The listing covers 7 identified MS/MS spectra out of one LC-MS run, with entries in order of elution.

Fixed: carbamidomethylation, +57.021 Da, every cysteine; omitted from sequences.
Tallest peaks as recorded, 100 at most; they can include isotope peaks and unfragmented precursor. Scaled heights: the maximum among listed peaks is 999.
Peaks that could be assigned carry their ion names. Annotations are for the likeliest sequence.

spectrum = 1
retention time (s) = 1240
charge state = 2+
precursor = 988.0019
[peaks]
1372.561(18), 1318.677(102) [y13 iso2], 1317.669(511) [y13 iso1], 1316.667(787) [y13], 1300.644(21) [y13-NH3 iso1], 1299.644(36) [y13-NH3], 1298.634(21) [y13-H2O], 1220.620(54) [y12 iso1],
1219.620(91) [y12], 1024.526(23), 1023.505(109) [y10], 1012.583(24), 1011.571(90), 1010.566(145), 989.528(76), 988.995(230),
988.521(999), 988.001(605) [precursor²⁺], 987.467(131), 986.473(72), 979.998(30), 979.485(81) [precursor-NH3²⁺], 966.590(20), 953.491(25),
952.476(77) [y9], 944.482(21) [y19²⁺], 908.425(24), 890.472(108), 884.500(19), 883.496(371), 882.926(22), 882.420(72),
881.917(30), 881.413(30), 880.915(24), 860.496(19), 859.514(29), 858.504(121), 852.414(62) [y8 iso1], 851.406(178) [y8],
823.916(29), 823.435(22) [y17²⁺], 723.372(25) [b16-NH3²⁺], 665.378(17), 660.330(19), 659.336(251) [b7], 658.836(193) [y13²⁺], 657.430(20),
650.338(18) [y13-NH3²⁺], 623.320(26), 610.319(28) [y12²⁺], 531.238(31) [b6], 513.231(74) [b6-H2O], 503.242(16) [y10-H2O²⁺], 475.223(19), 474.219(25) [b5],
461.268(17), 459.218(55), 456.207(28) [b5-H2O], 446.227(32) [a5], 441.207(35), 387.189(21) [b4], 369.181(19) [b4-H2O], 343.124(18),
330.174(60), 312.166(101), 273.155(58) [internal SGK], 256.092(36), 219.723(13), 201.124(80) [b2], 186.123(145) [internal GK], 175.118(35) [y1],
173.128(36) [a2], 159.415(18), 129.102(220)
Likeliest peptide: SLEGSGKPPVATPSGPHSNR
Match confidence: very strong
Modified residues: none
Formula: C83H135N27O29
Calculated monoisotopic mass: 1973.9919 Da

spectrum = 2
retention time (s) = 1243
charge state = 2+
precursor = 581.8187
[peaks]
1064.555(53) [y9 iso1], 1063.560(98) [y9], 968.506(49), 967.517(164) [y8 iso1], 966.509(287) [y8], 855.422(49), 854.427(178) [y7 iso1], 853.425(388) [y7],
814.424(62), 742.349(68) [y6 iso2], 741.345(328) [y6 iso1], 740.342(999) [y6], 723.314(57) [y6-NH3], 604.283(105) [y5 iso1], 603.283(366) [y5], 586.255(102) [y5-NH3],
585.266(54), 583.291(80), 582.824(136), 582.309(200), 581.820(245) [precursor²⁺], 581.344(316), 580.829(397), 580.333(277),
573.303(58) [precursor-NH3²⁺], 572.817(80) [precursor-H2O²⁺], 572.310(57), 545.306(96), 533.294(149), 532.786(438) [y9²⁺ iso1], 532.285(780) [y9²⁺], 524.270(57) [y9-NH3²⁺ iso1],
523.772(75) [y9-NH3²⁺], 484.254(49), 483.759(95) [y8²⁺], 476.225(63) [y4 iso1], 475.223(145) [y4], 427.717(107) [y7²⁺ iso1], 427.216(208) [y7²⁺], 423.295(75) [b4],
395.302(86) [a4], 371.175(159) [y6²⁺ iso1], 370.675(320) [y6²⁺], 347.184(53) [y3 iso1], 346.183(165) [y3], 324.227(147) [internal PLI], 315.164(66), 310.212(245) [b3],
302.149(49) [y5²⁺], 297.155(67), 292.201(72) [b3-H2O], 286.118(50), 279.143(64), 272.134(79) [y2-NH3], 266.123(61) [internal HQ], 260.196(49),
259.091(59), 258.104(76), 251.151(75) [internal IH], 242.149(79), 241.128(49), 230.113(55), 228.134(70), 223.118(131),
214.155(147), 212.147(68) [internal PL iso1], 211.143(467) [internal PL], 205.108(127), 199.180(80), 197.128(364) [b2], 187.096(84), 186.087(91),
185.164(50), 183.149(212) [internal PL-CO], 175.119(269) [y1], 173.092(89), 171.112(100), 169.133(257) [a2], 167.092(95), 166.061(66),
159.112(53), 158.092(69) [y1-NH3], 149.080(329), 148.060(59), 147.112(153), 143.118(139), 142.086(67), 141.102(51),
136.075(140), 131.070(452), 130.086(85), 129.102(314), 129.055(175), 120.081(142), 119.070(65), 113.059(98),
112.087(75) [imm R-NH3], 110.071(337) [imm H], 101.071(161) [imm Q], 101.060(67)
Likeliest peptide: VPLIHQEGNR
Match confidence: very strong
Modified residues: none
Formula: C50H83N17O15
Calculated monoisotopic mass: 1161.6255 Da

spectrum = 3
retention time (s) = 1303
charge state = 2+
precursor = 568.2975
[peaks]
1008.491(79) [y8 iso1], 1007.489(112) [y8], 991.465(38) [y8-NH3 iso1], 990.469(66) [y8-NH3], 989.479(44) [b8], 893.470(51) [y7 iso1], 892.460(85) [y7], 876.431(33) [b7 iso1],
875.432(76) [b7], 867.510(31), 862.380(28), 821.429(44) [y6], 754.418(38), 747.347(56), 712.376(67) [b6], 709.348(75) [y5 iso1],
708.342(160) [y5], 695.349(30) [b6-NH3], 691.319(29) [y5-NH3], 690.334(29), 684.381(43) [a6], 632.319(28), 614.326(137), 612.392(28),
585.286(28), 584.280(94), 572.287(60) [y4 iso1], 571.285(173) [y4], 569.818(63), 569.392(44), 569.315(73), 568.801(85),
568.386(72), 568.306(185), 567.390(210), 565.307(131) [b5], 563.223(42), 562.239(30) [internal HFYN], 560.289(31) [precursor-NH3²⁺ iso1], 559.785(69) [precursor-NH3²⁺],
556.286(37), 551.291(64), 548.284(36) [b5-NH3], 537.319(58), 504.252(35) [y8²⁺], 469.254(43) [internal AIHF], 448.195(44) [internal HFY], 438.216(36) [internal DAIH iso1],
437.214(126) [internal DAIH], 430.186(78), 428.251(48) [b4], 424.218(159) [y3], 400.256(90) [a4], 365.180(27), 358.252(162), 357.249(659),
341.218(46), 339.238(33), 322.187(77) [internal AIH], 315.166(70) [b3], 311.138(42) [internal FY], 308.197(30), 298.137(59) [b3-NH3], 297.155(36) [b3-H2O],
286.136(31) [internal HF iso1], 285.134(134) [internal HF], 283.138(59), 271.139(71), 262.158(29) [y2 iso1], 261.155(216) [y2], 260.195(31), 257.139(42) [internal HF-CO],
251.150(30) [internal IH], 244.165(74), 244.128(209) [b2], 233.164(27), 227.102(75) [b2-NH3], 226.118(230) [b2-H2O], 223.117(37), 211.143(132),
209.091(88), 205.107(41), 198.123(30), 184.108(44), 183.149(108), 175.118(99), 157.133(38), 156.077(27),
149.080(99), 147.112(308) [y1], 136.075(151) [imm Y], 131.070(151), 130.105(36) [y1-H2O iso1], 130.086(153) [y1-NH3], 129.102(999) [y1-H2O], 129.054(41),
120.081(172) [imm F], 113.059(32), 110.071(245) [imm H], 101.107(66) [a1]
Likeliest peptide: KDAIHFYNK
Match confidence: very strong
Modified residues: none
Formula: C53H78N14O14
Calculated monoisotopic mass: 1134.5822 Da

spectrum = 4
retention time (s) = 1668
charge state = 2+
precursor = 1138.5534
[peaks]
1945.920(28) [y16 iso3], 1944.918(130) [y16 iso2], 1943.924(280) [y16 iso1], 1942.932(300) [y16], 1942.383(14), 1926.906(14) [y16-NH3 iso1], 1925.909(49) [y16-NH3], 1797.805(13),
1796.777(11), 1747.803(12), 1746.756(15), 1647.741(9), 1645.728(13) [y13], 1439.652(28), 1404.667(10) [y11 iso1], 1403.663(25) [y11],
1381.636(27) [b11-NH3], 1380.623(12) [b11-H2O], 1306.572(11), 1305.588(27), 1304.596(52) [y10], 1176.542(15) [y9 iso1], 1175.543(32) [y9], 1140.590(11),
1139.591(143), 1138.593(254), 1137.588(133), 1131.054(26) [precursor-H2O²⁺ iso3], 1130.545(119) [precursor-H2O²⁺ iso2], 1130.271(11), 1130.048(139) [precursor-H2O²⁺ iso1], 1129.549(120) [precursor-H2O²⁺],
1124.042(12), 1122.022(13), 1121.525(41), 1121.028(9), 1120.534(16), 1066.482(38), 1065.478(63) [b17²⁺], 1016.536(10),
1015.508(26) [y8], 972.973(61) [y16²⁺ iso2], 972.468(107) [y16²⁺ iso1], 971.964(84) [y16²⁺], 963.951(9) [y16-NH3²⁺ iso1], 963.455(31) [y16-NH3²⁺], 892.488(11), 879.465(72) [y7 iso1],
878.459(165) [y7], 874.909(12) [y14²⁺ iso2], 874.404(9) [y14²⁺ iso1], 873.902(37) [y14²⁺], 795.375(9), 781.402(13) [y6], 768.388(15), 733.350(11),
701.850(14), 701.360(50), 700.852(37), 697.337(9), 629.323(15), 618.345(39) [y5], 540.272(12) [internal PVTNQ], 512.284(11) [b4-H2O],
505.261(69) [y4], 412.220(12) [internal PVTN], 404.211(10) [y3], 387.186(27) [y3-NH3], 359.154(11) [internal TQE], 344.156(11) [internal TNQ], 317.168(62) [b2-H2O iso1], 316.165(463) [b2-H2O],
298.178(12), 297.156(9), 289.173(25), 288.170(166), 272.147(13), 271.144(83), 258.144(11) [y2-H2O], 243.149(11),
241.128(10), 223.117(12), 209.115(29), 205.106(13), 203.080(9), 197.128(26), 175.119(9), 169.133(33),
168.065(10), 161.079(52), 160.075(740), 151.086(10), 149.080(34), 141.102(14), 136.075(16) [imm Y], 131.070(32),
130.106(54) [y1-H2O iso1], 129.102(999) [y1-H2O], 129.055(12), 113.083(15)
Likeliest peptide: (+42.01)-YKPVTNQVECHPYLTQEK
Match confidence: very strong
Modified residues: acetylation on the N-terminus
Formula: C101H154N26O32S
Calculated monoisotopic mass: 2275.0943 Da

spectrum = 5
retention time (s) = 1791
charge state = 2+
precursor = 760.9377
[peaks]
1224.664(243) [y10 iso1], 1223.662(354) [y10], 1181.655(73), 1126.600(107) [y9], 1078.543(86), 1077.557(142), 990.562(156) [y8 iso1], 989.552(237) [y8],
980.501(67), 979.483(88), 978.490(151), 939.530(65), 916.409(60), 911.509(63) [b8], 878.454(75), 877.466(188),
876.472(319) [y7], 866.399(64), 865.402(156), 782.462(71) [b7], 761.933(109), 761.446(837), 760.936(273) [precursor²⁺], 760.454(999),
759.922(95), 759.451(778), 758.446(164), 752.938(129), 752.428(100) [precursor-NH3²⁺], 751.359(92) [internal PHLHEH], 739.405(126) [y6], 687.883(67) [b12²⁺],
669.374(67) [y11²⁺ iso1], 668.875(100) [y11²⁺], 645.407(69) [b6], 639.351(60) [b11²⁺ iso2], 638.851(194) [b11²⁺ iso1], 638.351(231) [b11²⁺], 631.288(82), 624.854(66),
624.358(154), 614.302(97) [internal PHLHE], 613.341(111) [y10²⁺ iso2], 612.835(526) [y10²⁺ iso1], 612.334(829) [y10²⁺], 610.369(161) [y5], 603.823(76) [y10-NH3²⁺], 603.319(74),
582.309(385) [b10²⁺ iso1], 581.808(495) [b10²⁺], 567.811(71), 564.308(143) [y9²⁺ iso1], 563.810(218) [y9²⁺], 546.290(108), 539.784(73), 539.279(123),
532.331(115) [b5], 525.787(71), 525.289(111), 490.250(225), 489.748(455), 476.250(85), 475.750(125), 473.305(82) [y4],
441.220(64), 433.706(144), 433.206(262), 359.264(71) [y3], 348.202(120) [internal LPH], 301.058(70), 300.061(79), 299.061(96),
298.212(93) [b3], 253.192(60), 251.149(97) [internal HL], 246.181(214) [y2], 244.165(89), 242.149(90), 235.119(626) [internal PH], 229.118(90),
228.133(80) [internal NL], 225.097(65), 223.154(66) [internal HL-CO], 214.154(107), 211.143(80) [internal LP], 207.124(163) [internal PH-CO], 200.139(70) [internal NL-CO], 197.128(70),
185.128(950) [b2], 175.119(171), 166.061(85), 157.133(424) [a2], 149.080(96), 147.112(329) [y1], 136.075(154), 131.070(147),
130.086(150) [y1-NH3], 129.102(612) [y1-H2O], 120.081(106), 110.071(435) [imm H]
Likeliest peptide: ALLPHLHEHNLVK
Match confidence: very strong
Modified residues: none
Formula: C70H113N21O17
Calculated monoisotopic mass: 1519.8623 Da

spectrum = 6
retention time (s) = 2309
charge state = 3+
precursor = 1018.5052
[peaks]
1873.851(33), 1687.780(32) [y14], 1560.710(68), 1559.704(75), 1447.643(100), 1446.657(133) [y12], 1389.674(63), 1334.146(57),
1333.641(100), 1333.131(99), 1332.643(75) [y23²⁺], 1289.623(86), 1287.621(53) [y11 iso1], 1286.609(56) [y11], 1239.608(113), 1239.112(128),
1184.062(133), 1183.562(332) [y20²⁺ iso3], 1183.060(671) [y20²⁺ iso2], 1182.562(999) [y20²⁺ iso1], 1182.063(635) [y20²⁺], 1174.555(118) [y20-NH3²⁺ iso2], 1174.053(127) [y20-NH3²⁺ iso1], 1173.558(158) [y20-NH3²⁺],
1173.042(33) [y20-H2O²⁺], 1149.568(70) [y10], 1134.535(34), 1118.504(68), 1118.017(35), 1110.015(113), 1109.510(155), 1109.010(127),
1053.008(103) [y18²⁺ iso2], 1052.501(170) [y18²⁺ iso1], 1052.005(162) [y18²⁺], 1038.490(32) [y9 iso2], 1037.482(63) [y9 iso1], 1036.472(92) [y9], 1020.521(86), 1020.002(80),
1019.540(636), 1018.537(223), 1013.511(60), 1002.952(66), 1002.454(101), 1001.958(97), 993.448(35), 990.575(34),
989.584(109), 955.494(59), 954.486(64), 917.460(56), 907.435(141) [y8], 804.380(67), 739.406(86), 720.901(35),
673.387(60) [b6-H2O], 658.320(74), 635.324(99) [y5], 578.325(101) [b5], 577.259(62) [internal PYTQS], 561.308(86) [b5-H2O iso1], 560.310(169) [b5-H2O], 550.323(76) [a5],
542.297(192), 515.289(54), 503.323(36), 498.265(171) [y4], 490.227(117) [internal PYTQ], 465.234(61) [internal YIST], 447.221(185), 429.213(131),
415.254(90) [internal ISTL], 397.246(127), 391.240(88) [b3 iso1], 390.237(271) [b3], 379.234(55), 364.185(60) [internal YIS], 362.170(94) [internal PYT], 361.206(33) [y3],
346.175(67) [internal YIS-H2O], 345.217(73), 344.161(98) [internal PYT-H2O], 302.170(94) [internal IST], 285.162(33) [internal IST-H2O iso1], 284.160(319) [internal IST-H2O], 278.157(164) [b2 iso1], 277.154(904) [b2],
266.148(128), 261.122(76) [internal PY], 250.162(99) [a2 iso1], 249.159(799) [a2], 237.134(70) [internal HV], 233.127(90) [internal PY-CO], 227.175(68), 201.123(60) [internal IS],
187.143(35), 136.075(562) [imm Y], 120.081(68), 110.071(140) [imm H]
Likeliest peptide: IYISTLPYTQSVQICHIEGSQHHVDK
Match confidence: very strong
Modified residues: only the fixed ones
Formula: C135H209N37O42S
Calculated monoisotopic mass: 3052.5077 Da

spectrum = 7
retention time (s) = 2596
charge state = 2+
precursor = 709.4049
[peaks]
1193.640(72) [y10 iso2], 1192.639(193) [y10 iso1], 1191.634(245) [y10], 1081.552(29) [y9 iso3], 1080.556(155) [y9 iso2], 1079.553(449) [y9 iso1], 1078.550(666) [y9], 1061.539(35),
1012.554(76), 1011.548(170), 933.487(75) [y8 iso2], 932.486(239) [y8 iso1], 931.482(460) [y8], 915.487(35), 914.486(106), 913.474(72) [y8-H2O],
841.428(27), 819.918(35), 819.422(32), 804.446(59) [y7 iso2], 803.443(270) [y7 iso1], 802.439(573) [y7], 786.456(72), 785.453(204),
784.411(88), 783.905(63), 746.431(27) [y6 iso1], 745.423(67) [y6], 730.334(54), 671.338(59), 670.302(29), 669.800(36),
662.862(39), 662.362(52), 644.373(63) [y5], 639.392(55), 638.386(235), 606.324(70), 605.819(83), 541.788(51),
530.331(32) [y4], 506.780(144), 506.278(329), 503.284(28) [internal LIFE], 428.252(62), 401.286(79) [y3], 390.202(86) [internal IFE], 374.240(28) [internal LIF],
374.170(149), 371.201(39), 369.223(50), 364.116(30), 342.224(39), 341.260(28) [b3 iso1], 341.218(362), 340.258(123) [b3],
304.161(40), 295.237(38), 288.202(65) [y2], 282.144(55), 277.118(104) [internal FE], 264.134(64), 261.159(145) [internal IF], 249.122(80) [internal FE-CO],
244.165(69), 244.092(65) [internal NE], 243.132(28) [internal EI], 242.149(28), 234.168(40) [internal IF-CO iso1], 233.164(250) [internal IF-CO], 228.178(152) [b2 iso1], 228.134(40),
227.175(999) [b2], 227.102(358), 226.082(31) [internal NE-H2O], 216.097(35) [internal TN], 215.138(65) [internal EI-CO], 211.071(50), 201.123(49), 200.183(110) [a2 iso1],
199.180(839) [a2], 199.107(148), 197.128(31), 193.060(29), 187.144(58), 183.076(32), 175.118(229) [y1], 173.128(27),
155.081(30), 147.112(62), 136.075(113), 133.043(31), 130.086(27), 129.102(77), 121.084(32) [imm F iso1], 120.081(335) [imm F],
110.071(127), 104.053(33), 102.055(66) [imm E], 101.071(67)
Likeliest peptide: LLIFEGTNEILR
Match confidence: very strong
Modified residues: none
Formula: C65H108N16O19
Calculated monoisotopic mass: 1416.7977 Da

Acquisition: The sample originates from Homo sapiens. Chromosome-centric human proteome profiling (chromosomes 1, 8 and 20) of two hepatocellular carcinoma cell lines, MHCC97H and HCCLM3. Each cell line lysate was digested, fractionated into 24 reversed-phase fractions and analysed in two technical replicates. Ions fragmented via HCD.